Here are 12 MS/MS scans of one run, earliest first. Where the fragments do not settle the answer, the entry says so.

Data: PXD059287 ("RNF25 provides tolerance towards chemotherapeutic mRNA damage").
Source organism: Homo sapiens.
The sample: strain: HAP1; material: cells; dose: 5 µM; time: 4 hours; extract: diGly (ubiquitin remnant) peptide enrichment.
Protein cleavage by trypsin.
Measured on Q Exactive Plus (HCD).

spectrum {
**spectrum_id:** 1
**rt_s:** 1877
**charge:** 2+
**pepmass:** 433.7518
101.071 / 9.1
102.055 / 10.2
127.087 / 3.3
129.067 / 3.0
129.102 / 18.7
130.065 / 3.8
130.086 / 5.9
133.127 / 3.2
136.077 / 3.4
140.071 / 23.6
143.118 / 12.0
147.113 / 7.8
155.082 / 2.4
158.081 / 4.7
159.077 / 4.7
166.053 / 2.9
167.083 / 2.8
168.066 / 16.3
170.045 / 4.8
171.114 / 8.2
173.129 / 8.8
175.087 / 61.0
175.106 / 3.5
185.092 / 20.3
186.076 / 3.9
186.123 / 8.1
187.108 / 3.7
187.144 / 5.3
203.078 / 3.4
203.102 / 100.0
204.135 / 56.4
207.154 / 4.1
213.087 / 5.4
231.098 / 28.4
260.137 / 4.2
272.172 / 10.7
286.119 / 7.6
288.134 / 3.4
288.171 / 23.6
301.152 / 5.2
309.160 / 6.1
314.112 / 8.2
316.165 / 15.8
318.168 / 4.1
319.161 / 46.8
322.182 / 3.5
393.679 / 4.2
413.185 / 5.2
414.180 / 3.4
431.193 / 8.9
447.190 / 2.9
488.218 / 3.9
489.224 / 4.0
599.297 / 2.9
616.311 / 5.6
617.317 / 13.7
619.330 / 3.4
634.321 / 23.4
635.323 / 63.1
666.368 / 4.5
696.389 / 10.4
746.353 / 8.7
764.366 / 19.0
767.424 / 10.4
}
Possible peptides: unknown

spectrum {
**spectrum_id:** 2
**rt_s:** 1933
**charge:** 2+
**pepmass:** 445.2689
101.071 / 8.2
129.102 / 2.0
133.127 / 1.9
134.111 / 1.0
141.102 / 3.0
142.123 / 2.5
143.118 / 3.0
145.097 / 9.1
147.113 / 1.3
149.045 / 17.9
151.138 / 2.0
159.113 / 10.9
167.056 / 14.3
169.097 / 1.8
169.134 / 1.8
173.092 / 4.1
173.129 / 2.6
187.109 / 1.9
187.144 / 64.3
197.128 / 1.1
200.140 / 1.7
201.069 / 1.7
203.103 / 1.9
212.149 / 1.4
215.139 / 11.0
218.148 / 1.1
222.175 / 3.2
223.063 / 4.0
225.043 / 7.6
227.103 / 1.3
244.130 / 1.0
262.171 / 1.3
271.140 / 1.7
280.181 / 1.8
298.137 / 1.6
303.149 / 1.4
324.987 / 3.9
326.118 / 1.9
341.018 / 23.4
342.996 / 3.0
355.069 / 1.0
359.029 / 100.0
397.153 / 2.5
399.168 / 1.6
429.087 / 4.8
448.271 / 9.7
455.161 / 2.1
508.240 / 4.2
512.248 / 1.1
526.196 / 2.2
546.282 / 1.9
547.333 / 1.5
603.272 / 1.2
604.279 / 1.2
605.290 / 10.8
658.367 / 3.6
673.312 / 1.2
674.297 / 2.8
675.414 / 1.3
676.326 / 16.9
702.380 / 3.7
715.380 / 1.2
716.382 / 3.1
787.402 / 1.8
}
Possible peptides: {"TIQVPEAK[Label:2H(4)]": 0.75}
Annotated peaks: [(187.144, "a2"), (215.139, "b2"), (448.271, "y4"), (101.071, "Imm-Q"), (658.367, "y6-NH3"), (222.175, "y2"), (151.138, "y1"), (133.127, "y1-H2O"), (197.128, "b2-H2O"), (134.111, "y1-NH3")]

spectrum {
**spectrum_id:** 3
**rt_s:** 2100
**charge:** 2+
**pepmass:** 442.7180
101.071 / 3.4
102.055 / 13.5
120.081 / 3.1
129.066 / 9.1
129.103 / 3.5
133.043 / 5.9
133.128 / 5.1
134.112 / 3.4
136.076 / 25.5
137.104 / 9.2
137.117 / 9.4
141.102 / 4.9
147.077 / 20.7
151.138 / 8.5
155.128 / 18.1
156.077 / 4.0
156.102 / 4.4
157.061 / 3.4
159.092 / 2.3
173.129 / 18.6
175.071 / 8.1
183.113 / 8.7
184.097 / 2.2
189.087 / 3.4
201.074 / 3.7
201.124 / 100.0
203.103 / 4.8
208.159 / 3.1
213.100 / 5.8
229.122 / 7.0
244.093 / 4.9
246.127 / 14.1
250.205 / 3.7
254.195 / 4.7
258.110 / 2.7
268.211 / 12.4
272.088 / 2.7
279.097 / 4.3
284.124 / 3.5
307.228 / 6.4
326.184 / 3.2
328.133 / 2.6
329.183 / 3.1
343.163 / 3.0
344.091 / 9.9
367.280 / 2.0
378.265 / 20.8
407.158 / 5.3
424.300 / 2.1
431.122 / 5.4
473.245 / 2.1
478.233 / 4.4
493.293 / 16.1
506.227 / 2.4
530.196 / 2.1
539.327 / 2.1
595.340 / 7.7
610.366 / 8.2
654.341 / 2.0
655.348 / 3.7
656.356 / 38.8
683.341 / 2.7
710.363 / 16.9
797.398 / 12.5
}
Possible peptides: {"SSDC[+125.0477]VIK[+8.0142]": 0.90}
Annotated peaks: [(147.077, "a2"), (155.128, "y1"), (710.363, "y5"), (797.398, "y6"), (268.211, "y2"), (137.117, "y1-H2O"), (175.071, "b2"), (595.340, "y4"), (157.061, "b2-H2O"), (272.088, "b3-H2O"), (367.280, "y3")]

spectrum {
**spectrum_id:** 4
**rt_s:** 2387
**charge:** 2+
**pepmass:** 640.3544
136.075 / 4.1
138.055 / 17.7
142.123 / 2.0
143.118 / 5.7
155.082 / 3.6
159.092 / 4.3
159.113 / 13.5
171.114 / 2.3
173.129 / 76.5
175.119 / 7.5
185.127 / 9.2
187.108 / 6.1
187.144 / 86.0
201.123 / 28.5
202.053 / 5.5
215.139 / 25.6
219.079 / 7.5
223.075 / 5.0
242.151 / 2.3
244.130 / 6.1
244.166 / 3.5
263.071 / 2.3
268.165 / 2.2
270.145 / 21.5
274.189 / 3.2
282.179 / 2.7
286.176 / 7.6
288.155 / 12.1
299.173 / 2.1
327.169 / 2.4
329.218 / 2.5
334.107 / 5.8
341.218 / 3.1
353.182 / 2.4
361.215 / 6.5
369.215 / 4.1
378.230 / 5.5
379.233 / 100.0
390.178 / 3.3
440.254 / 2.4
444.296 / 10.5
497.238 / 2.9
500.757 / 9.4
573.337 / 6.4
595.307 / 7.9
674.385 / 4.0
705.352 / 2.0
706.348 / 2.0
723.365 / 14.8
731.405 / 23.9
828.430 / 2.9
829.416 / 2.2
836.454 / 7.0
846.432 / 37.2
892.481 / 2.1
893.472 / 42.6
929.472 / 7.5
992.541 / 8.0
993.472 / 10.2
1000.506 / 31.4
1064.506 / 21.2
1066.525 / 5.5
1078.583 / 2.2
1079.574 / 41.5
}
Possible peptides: {"TVSVGLQTDPPR[Label:13C(6)15N(4)]": 0.90}
Annotated peaks: [(379.233, "y3"), (173.129, "a2"), (893.472, "y8"), (1079.574, "y10"), (201.123, "b2"), (270.145, "b3-H2O"), (723.365, "y6"), (159.113, "internal-VS-CO"), (288.155, "b3"), (185.127, "y1"), (992.541, "y9"), (595.307, "y5"), (286.176, "internal-VSV"), (836.454, "y7"), (187.108, "internal-VS"), (244.130, "internal-SVG"), (143.118, "internal-GL-CO"), (369.215, "b4-H2O"), (282.179, "y2"), (353.182, "y6-H2O^2"), (171.114, "internal-GL"), (242.151, "internal-LQ"), (268.165, "internal-VSV-H2O"), (299.173, "internal-GLQ"), (705.352, "y6-H2O")]

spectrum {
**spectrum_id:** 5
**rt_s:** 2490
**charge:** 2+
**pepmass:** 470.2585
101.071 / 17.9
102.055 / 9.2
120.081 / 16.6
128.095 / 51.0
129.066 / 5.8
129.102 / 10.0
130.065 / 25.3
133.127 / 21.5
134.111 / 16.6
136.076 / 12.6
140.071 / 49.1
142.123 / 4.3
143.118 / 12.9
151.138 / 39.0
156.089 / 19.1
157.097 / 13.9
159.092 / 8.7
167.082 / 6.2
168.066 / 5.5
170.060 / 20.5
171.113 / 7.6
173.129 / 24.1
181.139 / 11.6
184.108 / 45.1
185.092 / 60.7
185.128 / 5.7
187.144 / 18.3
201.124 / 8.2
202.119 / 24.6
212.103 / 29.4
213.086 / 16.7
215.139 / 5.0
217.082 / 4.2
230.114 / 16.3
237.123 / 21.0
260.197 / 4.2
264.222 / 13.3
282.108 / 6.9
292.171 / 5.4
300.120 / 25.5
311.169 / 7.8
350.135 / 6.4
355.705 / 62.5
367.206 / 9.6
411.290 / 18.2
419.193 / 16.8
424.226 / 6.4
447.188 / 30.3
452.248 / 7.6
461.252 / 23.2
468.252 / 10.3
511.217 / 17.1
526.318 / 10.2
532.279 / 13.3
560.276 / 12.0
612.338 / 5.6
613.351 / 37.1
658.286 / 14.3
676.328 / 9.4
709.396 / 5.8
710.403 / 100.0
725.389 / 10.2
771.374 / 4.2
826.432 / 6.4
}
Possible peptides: {"QTPSDFLK[Label:2H(4)]": 0.99}
Annotated peaks: [(710.403, "y6"), (355.705, "y6^2"), (185.092, "internal-PS"), (151.138, "y1"), (613.351, "y5"), (447.188, "internal-PSDF"), (212.103, "b2-H2O"), (300.120, "internal-PSD"), (202.119, "a2"), (461.252, "precursor-H2O^2"), (133.127, "y1-H2O"), (411.290, "y3"), (101.071, "a1"), (511.217, "b5-H2O"), (213.086, "b2-NH3"), (120.081, "Imm-F"), (134.111, "y1-NH3"), (230.114, "b2"), (658.286, "b6-H2O"), (157.097, "internal-PS-CO"), (264.222, "y2"), (560.276, "internal-PSDFL"), (526.318, "y4"), (282.108, "internal-PSD-H2O"), (350.135, "internal-SDF"), (167.082, "internal-PS-H2O"), (771.374, "b7-H2O")]

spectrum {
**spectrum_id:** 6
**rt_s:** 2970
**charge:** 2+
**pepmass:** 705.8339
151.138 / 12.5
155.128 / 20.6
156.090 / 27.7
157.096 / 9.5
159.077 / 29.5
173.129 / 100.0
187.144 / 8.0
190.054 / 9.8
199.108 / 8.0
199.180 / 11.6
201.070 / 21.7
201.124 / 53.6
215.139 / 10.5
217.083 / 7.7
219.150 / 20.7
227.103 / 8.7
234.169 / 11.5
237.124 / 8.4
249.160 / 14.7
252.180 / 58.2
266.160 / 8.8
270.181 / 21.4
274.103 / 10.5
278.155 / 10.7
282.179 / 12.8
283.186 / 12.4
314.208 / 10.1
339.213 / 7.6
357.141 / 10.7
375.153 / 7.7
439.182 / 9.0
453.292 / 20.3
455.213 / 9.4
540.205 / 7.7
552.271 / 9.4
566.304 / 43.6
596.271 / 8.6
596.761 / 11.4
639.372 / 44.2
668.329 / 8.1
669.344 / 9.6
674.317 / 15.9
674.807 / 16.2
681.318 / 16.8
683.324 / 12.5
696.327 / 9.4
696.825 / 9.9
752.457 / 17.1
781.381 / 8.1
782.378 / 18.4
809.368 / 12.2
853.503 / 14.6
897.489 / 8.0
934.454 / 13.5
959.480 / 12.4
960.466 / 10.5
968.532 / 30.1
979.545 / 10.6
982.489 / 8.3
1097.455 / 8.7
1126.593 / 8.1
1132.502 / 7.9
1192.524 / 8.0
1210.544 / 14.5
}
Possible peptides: {"SLC[+125.0477]SITDPANEK[+8.0142]": 0.70}
Annotated peaks: [(173.129, "a2"), (201.124, "b2"), (566.304, "y5"), (155.128, "y1"), (782.378, "y7"), (681.318, "y6"), (1210.544, "y10"), (596.761, "y10-H2O^2"), (696.825, "precursor-H2O^2"), (266.160, "y2-H2O"), (982.489, "y9"), (1192.524, "y10-H2O")]

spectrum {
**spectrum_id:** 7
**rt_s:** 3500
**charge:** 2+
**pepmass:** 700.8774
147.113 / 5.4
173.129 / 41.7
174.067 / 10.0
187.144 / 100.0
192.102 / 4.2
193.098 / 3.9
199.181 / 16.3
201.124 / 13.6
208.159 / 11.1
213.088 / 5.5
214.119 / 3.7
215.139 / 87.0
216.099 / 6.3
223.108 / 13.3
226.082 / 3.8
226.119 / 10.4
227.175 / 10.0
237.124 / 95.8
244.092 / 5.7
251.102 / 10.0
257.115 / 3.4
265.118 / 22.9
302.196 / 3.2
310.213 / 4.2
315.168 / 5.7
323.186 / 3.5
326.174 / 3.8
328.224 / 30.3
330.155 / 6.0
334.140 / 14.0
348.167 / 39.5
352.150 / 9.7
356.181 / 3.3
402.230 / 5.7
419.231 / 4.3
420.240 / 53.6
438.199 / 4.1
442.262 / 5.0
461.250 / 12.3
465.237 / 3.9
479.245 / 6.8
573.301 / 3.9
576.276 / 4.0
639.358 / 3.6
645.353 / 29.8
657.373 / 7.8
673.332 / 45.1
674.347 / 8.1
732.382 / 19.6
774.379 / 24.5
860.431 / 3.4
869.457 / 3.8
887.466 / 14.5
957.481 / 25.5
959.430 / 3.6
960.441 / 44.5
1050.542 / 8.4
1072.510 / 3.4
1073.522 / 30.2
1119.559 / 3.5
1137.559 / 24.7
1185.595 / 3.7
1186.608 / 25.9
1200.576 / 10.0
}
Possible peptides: {"TLLLC[+125.0477]SPQPDGK[+4.0251]": 0.90}
Annotated peaks: [(187.144, "a2"), (215.139, "b2"), (420.240, "y4"), (960.441, "y8"), (328.224, "b3"), (1073.522, "y9"), (645.353, "y6"), (1186.608, "y10"), (732.382, "y7"), (199.181, "internal-LL-CO"), (208.159, "y2"), (226.119, "internal-PQ"), (227.175, "internal-LL"), (402.230, "y4-H2O"), (213.088, "internal-PD"), (310.213, "b3-H2O"), (438.199, "internal-PQPD"), (323.186, "y3")]

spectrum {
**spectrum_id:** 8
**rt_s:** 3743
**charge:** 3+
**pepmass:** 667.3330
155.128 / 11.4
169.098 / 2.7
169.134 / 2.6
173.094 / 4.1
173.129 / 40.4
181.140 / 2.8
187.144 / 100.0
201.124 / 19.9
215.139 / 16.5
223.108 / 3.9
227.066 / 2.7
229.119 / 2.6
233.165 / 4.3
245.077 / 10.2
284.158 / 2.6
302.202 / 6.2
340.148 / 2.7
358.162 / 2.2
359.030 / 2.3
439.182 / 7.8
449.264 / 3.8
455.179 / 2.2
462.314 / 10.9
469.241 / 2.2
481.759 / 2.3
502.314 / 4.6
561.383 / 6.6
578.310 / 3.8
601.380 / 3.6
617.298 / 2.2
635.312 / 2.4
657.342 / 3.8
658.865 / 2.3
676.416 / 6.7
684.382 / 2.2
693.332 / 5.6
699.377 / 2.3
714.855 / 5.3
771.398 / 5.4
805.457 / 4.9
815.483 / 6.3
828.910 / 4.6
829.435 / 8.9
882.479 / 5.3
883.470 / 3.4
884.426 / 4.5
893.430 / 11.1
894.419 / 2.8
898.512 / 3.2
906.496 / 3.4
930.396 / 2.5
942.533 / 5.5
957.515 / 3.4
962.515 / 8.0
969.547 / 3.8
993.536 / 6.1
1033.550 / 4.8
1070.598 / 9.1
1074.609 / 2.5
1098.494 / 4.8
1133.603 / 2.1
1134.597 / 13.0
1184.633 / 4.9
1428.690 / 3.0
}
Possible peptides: {"TIEDLDENQLK[Label:13C(6)15N(2)]DEFFK[Label:13C(6)15N(2)]": 0.99}
Annotated peaks: [(187.144, "a2"), (201.124, "internal-DL-CO"), (215.139, "b2"), (155.128, "y1"), (893.430, "y14^2"), (245.077, "internal-ED"), (1070.598, "y8"), (829.435, "y6"), (693.332, "y5"), (942.533, "y7"), (771.398, "y12^2"), (714.855, "y11^2"), (1184.633, "y9"), (828.910, "y13^2"), (884.426, "y14-H2O^2"), (578.310, "y4"), (657.342, "y10^2"), (449.264, "y3"), (1428.690, "y11"), (227.066, "internal-ED-H2O"), (229.119, "internal-DL"), (930.396, "b8"), (358.162, "internal-IED")]

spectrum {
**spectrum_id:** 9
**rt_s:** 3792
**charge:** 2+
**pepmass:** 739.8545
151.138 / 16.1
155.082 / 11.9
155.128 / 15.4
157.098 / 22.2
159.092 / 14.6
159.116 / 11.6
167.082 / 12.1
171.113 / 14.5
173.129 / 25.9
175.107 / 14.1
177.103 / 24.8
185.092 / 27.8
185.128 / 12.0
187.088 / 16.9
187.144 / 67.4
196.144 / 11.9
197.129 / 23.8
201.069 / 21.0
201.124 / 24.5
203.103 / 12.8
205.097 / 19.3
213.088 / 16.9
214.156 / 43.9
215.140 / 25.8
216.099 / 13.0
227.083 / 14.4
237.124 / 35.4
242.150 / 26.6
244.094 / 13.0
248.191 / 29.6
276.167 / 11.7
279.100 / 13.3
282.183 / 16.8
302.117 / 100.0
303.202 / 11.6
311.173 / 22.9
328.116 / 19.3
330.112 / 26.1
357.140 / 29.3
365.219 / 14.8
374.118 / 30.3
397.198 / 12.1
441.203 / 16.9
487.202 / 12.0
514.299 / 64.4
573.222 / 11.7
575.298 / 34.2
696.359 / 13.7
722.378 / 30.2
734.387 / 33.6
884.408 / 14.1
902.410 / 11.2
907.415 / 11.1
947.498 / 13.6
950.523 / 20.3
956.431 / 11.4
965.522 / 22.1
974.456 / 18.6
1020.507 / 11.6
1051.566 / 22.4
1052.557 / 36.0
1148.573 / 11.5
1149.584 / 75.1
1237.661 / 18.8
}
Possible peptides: {"TC[+125.0477]PSC[+125.0477]GITFAPK[+4.0251]": 0.30}
Annotated peaks: [(302.117, "a2"), (1149.584, "y10"), (1052.557, "y9"), (575.298, "y10^2"), (248.191, "y2"), (330.112, "b2"), (965.522, "y8"), (151.138, "y1"), (947.498, "y8-H2O")]

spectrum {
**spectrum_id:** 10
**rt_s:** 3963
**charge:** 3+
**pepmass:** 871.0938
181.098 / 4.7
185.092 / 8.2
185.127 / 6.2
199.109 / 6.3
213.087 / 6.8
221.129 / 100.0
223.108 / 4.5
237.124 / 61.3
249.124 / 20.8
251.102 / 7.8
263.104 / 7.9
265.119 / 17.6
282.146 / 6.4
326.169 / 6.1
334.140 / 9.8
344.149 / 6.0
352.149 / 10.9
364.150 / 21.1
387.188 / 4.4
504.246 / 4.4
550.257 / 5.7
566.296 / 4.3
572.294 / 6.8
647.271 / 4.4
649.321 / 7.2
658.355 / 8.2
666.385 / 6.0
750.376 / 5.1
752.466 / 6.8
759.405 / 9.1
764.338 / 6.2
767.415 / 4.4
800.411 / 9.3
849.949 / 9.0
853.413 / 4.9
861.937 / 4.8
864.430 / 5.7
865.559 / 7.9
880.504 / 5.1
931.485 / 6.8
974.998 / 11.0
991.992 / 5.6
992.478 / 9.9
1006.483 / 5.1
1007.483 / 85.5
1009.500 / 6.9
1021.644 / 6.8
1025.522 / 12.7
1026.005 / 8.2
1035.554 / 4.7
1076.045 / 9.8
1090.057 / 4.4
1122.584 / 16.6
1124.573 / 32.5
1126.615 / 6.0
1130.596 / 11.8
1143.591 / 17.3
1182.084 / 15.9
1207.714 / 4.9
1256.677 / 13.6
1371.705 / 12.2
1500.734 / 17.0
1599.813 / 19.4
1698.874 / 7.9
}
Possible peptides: {"TFDPTTSYVVEDLK[Label:13C(6)15N(2)]PNTEYAFR[Label:13C(6)15N(4)]": 0.99}
Annotated peaks: [(221.129, "a2"), (1007.483, "y8"), (1124.573, "y19^2"), (364.150, "b3"), (249.124, "b2"), (1599.813, "y13"), (1143.591, "y9"), (1500.734, "y12"), (1182.084, "y20^2"), (1256.677, "y10"), (1025.522, "y17^2"), (1371.705, "y11"), (974.998, "y16^2"), (352.149, "internal-TSY"), (334.140, "internal-TSY-H2O"), (1076.045, "y18^2"), (800.411, "y13^2"), (849.949, "y14^2"), (185.092, "internal-DP-CO"), (263.104, "internal-FD"), (1698.874, "y14"), (251.102, "internal-SY"), (649.321, "internal-PTTSYV"), (931.485, "y15^2"), (213.087, "internal-DP"), (572.294, "y9^2"), (199.109, "internal-PT"), (185.127, "y1"), (181.098, "internal-PT-H2O"), (223.108, "internal-SY-CO"), (504.246, "y8^2"), (387.188, "internal-PTTS"), (566.296, "y4")]

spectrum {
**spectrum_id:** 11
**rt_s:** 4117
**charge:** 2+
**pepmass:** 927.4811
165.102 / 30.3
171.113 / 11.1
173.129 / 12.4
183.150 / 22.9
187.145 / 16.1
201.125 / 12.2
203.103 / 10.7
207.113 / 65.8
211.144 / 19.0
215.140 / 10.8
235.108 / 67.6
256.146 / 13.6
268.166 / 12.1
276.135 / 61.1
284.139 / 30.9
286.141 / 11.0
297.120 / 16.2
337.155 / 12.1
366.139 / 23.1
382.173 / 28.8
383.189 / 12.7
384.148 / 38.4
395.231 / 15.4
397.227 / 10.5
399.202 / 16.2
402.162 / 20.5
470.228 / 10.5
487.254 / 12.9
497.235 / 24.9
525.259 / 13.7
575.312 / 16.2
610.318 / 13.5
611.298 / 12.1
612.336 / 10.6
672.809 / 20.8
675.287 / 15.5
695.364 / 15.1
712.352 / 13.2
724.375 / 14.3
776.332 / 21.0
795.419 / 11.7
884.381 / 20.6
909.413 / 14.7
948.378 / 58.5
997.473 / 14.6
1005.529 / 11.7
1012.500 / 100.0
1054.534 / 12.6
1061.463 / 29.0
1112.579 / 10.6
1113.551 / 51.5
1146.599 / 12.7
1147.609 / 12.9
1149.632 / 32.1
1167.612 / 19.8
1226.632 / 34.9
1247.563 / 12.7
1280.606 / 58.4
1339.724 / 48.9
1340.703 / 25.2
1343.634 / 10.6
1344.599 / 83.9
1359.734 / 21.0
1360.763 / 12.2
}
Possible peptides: {"EANSIIITPGYGLC[+125.0477]AAK[+8.0142]": 0.90}
Annotated peaks: [(1012.500, "y9"), (1113.551, "y10"), (1339.724, "y12"), (384.148, "b4-H2O"), (1226.632, "y11"), (497.235, "b5-H2O"), (402.162, "b4"), (297.120, "b3-H2O"), (695.364, "y6"), (525.259, "y4"), (610.318, "b6-H2O"), (611.298, "b6-NH3")]

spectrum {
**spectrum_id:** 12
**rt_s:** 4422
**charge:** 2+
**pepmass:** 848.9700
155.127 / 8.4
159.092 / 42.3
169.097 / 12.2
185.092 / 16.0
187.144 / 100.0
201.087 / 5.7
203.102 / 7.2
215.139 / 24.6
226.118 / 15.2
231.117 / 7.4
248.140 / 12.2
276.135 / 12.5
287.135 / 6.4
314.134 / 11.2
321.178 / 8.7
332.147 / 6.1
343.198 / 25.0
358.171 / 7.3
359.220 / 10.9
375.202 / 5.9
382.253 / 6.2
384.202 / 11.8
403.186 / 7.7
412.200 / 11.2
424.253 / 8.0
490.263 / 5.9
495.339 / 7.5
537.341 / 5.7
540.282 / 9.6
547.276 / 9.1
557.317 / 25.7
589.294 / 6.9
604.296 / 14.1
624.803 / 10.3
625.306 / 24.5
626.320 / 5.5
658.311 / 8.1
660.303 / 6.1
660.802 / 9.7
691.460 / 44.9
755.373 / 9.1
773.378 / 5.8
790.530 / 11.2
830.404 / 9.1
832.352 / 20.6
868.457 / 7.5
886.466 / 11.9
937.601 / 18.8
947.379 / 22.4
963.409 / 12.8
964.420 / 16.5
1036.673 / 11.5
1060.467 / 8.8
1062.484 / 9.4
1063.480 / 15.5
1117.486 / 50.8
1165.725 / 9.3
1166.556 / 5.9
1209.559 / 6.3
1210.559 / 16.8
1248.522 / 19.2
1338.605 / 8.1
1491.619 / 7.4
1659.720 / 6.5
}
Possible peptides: {"TTEAEEVFVPVLNIK[Label:13C(6)15N(2)]": 0.99}
Annotated peaks: [(691.460, "y6"), (937.601, "y8"), (185.092, "b2-H2O"), (1036.673, "y9"), (314.134, "b3-H2O"), (790.530, "y7"), (1165.725, "y10"), (155.127, "y1"), (403.186, "b4"), (495.339, "y4"), (203.102, "b2"), (382.253, "y3"), (332.147, "b3")]